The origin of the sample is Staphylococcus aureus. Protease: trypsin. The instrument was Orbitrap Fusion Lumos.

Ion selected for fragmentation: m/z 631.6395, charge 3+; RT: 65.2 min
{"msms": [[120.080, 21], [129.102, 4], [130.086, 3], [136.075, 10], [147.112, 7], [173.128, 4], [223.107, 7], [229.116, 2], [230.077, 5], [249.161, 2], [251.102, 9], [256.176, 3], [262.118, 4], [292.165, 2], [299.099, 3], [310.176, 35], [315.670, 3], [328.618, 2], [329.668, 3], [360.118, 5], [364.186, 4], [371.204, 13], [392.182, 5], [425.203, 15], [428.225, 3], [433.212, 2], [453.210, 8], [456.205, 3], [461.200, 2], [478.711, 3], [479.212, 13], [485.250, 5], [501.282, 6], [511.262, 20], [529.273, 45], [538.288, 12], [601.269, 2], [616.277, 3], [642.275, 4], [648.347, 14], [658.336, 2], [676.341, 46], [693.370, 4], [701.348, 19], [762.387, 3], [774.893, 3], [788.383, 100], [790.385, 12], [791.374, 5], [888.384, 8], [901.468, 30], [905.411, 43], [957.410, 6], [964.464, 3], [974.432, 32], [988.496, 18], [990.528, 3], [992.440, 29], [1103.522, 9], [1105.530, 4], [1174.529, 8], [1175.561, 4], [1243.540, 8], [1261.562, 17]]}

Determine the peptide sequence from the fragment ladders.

Charge 3+ and m/z 631.6395 put the neutral mass of the precursor at 1891.897 Da.

y series read C-terminus first; origin at water plus a proton (19.018):
y1 147.112: +128.094 = K
y2 310.176: +163.064 = Y
y3 425.203: +115.027 = D
y4 538.288: +113.085 = L/I
y5 701.348: +163.060 = Y
y6 788.383: +87.035 = S
y7 901.468: +113.085 = L/I
y8 988.496: +87.028 = S
y9 1103.522: +115.026 = D
Delta (MH+ - last y): 789.38 = a stretch that the mass alone does not identify

With a proton (1.007) as the starting point, the b ladder from the N-terminus reads:
b2 256.176: +255.169 = tentatively R + V, order unknown
b3 371.204: +115.028 = D
b4 428.225: +57.021 = G
b5 529.273: +101.048 = T
b6 676.341: +147.068 = F
b7 790.385: +114.044 = N
b8 905.411: +115.026 = D
b9 992.440: +87.029 = S
b10 1105.530: +113.090 = L/I

These steps get as far as [255.169 Da]DGTFNDSLSYLDYK, leaving the gaps open. I and L are not distinguished.

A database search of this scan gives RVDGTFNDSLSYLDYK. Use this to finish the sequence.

Gap 255.169 -> RV (255.170)
Total: 1891.895 Da calculated, 1891.897 Da from the precursor.

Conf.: very strong, 99%
Peak identities: 120.080 [b2-NH3++], 129.102 [y1-H2O], 130.086 [y1-NH3], 136.075 [immonium Y], 147.112 [y1], 223.107 [int. SY-CO], 229.116 [int. LD], 230.077 [int. ND], 251.102 [int. SY], 256.176 [b2], 262.118 [int. FN], 292.165 [y2-H2O], 310.176 [y2], 329.668 [b6-H2O++], 364.186 [int. LSY], 371.204 [b3], 392.182 [int. YLD], 425.203 [y3], 428.225 [b4], 453.210 [b8++], 479.212 [int. SYLD], 511.262 [b5-H2O], 529.273 [b5], 538.288 [y4], 648.347 [a6], 658.336 [b6-H2O], 676.341 [b6], 701.348 [y5], 762.387 [a7], 788.383 [y6], 790.385 [b7], 888.384 [b8-NH3], 901.468 [y7], 905.411 [b8], 974.432 [b9-H2O], 988.496 [y8], 992.440 [b9], 1103.522 [y9], 1105.530 [b10]